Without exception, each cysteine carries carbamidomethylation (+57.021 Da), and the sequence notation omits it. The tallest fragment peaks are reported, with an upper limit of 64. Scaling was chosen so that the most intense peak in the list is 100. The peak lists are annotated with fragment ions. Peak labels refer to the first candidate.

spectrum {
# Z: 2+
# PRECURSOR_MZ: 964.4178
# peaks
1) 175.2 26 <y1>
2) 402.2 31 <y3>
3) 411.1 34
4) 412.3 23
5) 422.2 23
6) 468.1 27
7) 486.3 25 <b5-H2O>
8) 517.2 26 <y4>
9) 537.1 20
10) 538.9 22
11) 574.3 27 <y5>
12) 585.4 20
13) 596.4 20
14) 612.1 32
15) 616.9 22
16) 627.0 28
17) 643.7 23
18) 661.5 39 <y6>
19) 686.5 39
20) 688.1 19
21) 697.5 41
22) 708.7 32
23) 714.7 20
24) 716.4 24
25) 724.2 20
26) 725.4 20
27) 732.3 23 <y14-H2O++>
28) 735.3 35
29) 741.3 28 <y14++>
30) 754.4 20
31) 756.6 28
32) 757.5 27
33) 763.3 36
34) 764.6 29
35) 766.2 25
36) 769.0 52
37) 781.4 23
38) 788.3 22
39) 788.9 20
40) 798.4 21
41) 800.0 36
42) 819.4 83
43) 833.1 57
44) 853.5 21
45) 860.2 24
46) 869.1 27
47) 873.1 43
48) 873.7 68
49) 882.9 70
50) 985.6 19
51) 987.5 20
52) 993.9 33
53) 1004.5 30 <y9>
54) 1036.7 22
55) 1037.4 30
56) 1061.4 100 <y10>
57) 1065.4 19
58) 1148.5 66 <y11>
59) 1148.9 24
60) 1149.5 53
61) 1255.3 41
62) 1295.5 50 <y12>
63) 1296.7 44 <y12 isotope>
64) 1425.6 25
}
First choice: EETSGEFSGQNTSGDNLR (0.99)
Chemical formula: C76H118N24O35
Error: +1.0 ppm
Explained intensity: 25%
Bond coverage: 10 of 17
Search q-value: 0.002
Source protein: Uncharacterized protein (Tery_3483, Q10YV1)
Residues: 138-155

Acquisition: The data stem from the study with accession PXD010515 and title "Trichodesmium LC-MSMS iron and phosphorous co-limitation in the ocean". The sample material stems from Trichodesmium erythraeum IMS101. Sample conditions: strain: IMS101. Digestion enzyme: trypsin. Source instrument: Orbitrap Fusion. Expect fragment mass errors of up to 0.5 m/z.